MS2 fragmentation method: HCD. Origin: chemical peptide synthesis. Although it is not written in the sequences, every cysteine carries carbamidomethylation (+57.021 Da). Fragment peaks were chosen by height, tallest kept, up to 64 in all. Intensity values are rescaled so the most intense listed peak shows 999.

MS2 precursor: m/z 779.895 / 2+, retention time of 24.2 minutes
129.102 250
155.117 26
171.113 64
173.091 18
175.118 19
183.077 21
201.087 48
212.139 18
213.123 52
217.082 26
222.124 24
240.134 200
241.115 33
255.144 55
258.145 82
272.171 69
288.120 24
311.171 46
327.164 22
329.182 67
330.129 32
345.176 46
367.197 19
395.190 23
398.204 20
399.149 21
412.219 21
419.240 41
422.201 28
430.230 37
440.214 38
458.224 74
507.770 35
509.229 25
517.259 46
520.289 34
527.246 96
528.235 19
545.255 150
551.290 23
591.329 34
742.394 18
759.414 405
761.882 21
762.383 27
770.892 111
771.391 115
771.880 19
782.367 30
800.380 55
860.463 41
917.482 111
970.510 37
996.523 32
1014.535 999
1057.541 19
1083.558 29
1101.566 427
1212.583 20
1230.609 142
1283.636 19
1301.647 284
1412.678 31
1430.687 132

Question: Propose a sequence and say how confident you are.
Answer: KEAESPGTPAATFPR (0.99)

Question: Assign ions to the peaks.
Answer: 175.118 = y1, 272.171 = y2, 419.240 = y3, 520.289 = y4, 591.329 = y5, 759.414 = y7, 860.463 = y8, 917.482 = y9, 1014.535 = y10, 507.770 = y10²⁺, 1101.566 = y11, 551.290 = y11²⁺, 1230.609 = y12, 1301.647 = y13, 1430.687 = y14, 258.145 = b2, 329.182 = b3, 458.224 = b4, 545.255 = b5, 800.380 = b8, 255.144 = y2-NH3, 742.394 = y7-NH3, 996.523 = y10-H2O, 1083.558 = y11-H2O, 1283.636 = y13-H2O, 1412.678 = y14-H2O, 240.134 = b2-H2O, 241.115 = b2-NH3, 311.171 = b3-H2O, 440.214 = b4-H2O, 527.246 = b5-H2O, 782.367 = b8-H2O, 430.230 = a4, 517.259 = a5, 770.892 = prec-H2O²⁺, 173.091 = internal AT, 183.077 = internal EA-H2O, 201.087 = internal EA, 217.082 = internal ES, 288.120 = internal AES, 327.164 = internal GTPA, 330.129 = internal EAE, 771.391 = prec-H2O²⁺ M+1

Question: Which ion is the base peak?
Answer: The ion y10 gives the peak at m/z 1014.535; it corresponds to the last 10 residues (PGTPAATFPR), charge 1+.